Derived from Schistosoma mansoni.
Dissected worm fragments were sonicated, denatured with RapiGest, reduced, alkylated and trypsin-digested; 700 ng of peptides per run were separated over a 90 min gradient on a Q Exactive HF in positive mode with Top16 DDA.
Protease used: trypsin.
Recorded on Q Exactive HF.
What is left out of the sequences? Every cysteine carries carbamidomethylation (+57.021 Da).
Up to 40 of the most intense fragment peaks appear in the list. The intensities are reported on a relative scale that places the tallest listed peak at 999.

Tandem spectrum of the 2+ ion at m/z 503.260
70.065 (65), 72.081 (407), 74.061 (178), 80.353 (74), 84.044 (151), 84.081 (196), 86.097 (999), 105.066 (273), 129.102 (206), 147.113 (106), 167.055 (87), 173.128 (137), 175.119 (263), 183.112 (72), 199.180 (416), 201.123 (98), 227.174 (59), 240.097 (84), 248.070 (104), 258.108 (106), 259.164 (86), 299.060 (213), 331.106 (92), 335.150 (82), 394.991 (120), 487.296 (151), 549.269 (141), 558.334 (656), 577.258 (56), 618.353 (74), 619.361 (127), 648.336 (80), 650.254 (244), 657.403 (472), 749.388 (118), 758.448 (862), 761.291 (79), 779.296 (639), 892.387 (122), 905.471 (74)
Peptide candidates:
  SCTVAAIQR	confident, 99%
Modified residues: only the fixed ones
Calculated monoisotopic mass: 1004.5073 Da
Bonds covered: 5 of 8
Precursor neutral mass: 1004.505 Da
Stretches of unproven order: S1-C2, A6-Q8
Marked peaks:
70.065 65 n/a
72.081 407 imm. V
74.061 178 imm. T
80.353 74 n/a
84.044 151 imm. Q-17
84.081 196 n/a
86.097 999 imm. L/I
105.066 273 n/a
129.102 206 n/a
147.113 106 n/a
167.055 87 n/a
173.128 137 internal TV-28
175.119 263 y1
183.112 72 internal TV-18
199.180 416 n/a
201.123 98 internal TV
227.174 59 n/a
240.097 84 n/a
248.070 104 b2
258.108 106 n/a
259.164 86 n/a
299.060 213 n/a
331.106 92 b3-18
335.150 82 n/a
394.991 120 n/a
487.296 151 y4
549.269 141 n/a
558.334 656 y5
577.258 56 n/a
618.353 74 n/a
619.361 127 n/a
648.336 80 n/a
650.254 244 n/a
657.403 472 y6
749.388 118 n/a
758.448 862 y7
761.291 79 n/a
779.296 639 n/a
892.387 122 n/a
905.471 74 n/a